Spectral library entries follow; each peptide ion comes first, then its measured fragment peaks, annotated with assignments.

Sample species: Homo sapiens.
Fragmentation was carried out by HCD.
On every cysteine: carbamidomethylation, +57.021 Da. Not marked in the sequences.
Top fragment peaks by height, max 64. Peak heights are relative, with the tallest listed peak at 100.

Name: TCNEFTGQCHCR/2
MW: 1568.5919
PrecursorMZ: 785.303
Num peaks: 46
110.071 16 H immonium
119.081 68
129.102 100
130.086 12
131.118 11
133.043 15 C(cam) immonium
143.081 17
145.097 13
147.112 13
167.449 8
171.077 11
175.119 54 y1
190.779 9
200.529 9
216.098 9 int. NE-CO
218.149 12
226.154 11
227.049 14
244.092 47 int. NE
245.785 9
262.085 83 b2
286.775 10
309.973 10
327.432 11
331.089 10
335.149 22 y2
388.219 17
404.124 14 int. CNE
415.235 17
431.929 10
459.688 12 y7++
506.979 11
539.690 11
607.221 12
632.236 22 y4
651.346 12
721.281 22
721.780 40
817.312 81 y6
918.366 96 y7
1065.420 69 y8
1066.446 19
1194.465 15 y9
1308.508 56 y10
1309.539 15
1310.522 16
Confidence: 0.99

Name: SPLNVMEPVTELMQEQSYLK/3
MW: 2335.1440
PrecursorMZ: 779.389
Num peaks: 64
120.081 18
129.102 13 y1-H2O
130.086 16 y1-NH3
147.113 23 y1
169.133 18 int. PV-CO
197.128 6 int. PV
213.086 12 int. TE-H2O
217.137 7
231.097 23 int. TE
241.080 5
260.105 13 int. MQ
260.195 19 y2
280.165 34 b3-H2O
298.174 14 b3
313.023 5
325.188 6 int. PLN
344.180 6 int. TEL
412.216 8 b4
423.260 24 y3
427.217 12 int. EPVT
434.714 14
484.243 7
510.290 35 y4
511.289 42 b5
513.748 8 y8++
525.765 20
534.772 7
590.289 15
621.317 13 y5-NH3
625.298 5 b6-NH3
630.754 12
638.350 31 y5
639.343 5
642.326 20 b6
655.838 5
684.329 5
709.119 6
753.346 6
754.341 20 b7-NH3
767.395 60 y6
771.370 100 b7
810.843 6
850.415 6 b8-H2O
877.441 6 y7-H2O
878.428 44 y7-NH3
895.451 66 y7
950.463 5 b9-NH3
967.492 37 b9
968.479 8
996.408 5
1004.922 14
1005.403 5
1009.469 6 y8-NH3
1026.492 98 y8
1050.533 23 b10-H2O
1122.574 5
1139.572 42 y9
1140.562 14
1179.573 15 b11-H2O
1180.560 13 b11-NH3
1197.582 37 b11
1268.615 6 y10
1369.653 23 y11
1780.240 5
Confidence: 0.90
Close rivals: PSLNVMEPVTELMQEQSYLK (0.05)

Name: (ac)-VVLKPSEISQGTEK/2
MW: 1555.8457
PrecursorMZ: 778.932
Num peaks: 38
129.102 30 y1-H2O
136.077 2
147.113 3 y1
241.155 65 b2
242.187 18 int. LK
251.151 2
258.146 2 y2-H2O
276.157 2 y2
326.243 4 a3
341.256 2 int. VLK
354.238 13 b3
427.220 1 int. PSEI
434.224 5 y4
538.266 3 y10++
545.263 2
562.285 2 y5
590.803 6
602.314 10 y11++
631.325 2
632.869 3
642.315 2
649.314 7 y6
654.849 23
658.854 3 y12++
702.283 5
708.391 2 y13++
762.391 4 y7
766.331 8
769.926 3 parent-H2O++
929.424 2
978.465 4 y9
1039.510 1
1057.520 7 y10-H2O
1075.526 100 y10
1185.627 1
1203.618 14 y11
1205.643 1
1316.705 4 y12
Confidence: 0.99

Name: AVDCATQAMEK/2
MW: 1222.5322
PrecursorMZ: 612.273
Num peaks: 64
102.055 11 E immonium
126.055 3
129.102 26 y1-H2O
130.086 7 y1-NH3
133.043 4 C(cam) immonium
133.061 18
143.118 100 a2
147.113 12 y1
159.076 3
167.055 1
171.076 3
171.113 34 b2
185.056 5
187.108 8 int. VD-CO
189.087 2
197.128 2
199.071 4
204.080 3 int. CA-CO
212.103 3 int. TQ-H2O
215.103 3 int. VD
217.082 3
226.118 3
227.102 3
230.114 4 int. TQ
232.075 1 int. CA
239.095 4
240.134 3
245.076 3
248.070 5 int. DC-CO
256.092 7
258.145 8 a3
276.064 9 int. DC
276.155 6 y2
285.009 4
286.140 9 b3
299.060 3
301.151 7 int. ATQ
303.165 3
347.101 6 int. DCA
355.070 11
356.069 7
357.067 5
372.186 5 int. ATQA
407.196 11 y3
430.138 3
448.149 3 int. DCAT
478.234 15 y4
576.206 2
588.282 2 y5-H2O
589.262 5 y5-NH3
606.290 7 y5
647.246 7
707.338 20 y6
778.379 20 y7
797.322 1
843.405 2
843.911 2
844.399 3
938.403 9 y8
940.386 1
1035.414 3 y9-H2O
1036.425 3 y9-H2O isotope
1053.434 25 y9
1055.425 3
Confidence: 0.99

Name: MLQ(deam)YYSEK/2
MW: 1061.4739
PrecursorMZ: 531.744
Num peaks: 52
101.071 7
102.055 6 E immonium
104.053 26 M immonium
110.071 10
120.081 43
129.102 11 y1-H2O
130.086 6 y1-NH3
136.076 38 Y immonium
137.103 3
137.116 15
139.800 1
143.118 7
147.044 2
147.112 5 y1
155.127 8
169.098 2
172.115 31
173.092 2
173.129 3
183.150 3
185.127 23
191.118 9
215.139 7 int. LQ(deam)-CO
217.137 100 a2
219.113 2
227.102 2
233.092 2
233.165 2
243.135 2 int. LQ(deam)
245.132 21 b2
247.108 2
250.163 2
258.145 3 y2-H2O
276.157 2 y2
374.173 3 b3
393.200 7
411.222 71
447.719 2
499.261 2
526.254 6 y4
570.241 2
624.319 2
653.344 2
689.313 18 y5
724.350 3
753.370 2
800.334 3 y6-H2O
817.361 2
818.354 50 y6
862.474 7
931.436 12 y7
932.427 3
Confidence: 0.99